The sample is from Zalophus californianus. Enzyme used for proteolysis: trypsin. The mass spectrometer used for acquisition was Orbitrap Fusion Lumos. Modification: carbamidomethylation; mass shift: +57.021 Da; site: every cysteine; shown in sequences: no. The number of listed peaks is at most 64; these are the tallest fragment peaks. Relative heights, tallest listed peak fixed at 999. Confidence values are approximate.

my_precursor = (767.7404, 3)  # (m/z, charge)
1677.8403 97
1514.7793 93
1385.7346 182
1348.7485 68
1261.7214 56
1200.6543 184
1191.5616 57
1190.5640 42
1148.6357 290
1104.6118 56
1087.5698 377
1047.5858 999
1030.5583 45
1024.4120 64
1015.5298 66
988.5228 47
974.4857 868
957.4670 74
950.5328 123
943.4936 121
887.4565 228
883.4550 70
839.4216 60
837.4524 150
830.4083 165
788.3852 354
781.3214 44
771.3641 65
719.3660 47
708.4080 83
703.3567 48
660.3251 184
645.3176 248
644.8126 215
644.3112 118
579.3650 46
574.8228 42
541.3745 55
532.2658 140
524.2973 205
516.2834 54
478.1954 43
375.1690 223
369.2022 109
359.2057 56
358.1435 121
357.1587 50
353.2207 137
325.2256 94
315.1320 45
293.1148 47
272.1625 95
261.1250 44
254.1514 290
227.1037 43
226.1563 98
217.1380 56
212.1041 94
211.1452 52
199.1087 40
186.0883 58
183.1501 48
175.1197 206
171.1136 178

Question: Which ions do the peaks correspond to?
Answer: b2 at 171.11 | y1 at 175.12 | int(GQ) at 186.09 | int(TP) at 199.11 | b3-H2O at 254.15 | b3 at 272.16 | int(YE) at 293.11 | int(EGQ) at 315.13 | int(PGVV) at 353.22 | y3 at 369.20 | int(YEGQ) at 478.20 | int(PGVVY) at 516.28 | y4 at 532.27 | y5 at 660.33 | y6-NH3 at 771.36 | y6 at 788.39 | y14(2+) at 839.42 | y7 at 887.46 | y8-NH3 at 957.47 | y8 at 974.49 | y18(2+) at 1015.53 | y9 at 1087.57 | y10 at 1200.65 | y12 at 1385.73 | y13 at 1514.78 | y14 at 1677.84

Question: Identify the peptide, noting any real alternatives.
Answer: GLTPGVVYEGQLISVQQYGHR
Confidence: 0.99

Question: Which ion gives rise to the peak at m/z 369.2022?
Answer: That's y3 at m/z 369.2022, in other words the last 3 residues (GHR), charge 1+.

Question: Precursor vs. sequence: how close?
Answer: The error is +3.5 ppm, given a calculated m/z of 767.7377.

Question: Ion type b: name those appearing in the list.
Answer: b2 and b3.